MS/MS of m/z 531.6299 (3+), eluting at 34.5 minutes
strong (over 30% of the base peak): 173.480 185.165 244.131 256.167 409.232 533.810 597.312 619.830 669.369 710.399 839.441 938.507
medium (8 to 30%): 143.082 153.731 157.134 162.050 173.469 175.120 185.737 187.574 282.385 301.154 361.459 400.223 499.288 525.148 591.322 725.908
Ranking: {"AALVGN(+0.98)KVEISTPHR": "high, 99%"}
Modifications: deamidation on N6; Molecular formula: C69H117N21O22; Precursor mass error: -0.2 ppm; Explained intensity: 72%; Bond coverage: 11 of 14; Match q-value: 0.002; Order not fixed by the main ion series: S11-T12, P13-H14
Ion assignments:
| m/z | ion |
|---|---|
| 839.441 | y7 |
| 938.507 | y8 |
| 619.830 | y11^2 |
| 597.312 | y5 |
| 256.167 | b3 |
| 244.131 | N(+0.98)K internal |
| 409.232 | y3 |
| 669.369 | y12^2 |
| 533.810 | y9^2 |
| 710.399 | y6 |
| 175.120 | y1 |
| 143.082 | b2 |
| 400.223 | VGN(+0.98)K internal |
| 301.154 | GN(+0.98)K internal |
| 591.322 | y10^2 |
| 725.908 | y13^2 |

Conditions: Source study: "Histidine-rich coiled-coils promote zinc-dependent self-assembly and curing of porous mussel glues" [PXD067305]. This one is from Mytilus edulis. Enzymatic digestion was performed using trypsin. Note that the instrument was Orbitrap Fusion.